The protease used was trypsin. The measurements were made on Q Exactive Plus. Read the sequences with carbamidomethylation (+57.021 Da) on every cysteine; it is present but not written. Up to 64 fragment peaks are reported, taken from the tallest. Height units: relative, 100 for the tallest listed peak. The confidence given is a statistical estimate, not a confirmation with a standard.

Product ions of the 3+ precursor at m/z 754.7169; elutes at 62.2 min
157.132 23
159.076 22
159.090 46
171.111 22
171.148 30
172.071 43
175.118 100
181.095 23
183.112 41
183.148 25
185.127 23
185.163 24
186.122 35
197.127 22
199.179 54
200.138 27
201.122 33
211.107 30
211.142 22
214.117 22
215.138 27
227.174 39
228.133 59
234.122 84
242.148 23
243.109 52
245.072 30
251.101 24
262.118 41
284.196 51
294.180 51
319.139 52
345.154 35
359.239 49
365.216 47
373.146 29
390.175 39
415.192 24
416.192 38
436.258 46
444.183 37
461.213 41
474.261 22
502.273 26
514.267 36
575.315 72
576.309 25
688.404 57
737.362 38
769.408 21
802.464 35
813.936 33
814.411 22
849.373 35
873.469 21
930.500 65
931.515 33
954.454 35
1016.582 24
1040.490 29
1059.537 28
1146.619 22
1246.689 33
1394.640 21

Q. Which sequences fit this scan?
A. LLGAPPGYVGYDEGGQLTDAIR
Posterior probability: 99%

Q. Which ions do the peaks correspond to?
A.
175.118  y1
359.239  y3
474.261  y4
575.315  y5
688.404  y6
873.469  y8
930.500  y9
1059.537  y10
1394.640  y13
954.454  y18^2
227.174  b2
284.196  b3
199.179  a2
242.148  int(LGA)
243.109  int(GGQ)
514.267  int(PPGYV)

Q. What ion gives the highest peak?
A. m/z 175.118, ion y1, the last residue (R), charge 1+.